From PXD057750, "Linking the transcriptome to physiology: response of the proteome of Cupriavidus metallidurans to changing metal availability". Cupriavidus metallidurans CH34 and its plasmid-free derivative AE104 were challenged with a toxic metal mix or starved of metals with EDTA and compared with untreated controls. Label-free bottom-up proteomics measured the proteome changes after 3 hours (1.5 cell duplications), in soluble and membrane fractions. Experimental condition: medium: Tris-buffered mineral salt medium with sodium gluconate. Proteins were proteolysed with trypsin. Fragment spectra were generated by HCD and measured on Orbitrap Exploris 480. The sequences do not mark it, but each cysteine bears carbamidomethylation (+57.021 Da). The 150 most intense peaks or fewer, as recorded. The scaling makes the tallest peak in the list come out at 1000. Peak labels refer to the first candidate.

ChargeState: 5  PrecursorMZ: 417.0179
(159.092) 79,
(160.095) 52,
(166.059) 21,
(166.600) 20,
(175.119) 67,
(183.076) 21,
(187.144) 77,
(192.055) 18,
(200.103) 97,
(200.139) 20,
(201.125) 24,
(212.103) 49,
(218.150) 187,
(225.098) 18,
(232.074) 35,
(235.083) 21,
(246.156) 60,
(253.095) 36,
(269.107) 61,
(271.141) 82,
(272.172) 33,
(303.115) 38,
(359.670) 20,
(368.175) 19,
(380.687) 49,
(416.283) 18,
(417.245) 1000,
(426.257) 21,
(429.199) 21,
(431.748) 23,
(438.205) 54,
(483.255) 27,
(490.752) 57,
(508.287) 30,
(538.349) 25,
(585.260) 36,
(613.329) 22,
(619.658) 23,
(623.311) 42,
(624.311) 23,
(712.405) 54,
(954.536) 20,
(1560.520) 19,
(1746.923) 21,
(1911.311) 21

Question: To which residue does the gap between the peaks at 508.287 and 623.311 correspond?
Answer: Measured gap 115.024 versus residue mass 115.027: a match to aspartate (D).

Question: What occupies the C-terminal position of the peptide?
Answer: Arginine, written R.

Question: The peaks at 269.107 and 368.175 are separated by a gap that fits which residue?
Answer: Gap: 99.068 | Match: valine (V) | Residue mass: 99.068

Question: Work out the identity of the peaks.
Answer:
| m/z | ion |
|---|---|
| 175.119 | y1 |
| 246.156 | y2 |
| 508.287 | y4 |
| 623.311 | y5 |
| 380.687 | y6 2+ |
| 438.205 | y7 2+ |
| 269.107 | b2 |
| 368.175 | b3 |
| 490.752 | b8 2+ |
| 429.199 | y7-H2O 2+ |
| 624.311 | y5 iso1 |

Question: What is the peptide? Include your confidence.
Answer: MHVLIRDDLIDHDYVAR [secure, 99%]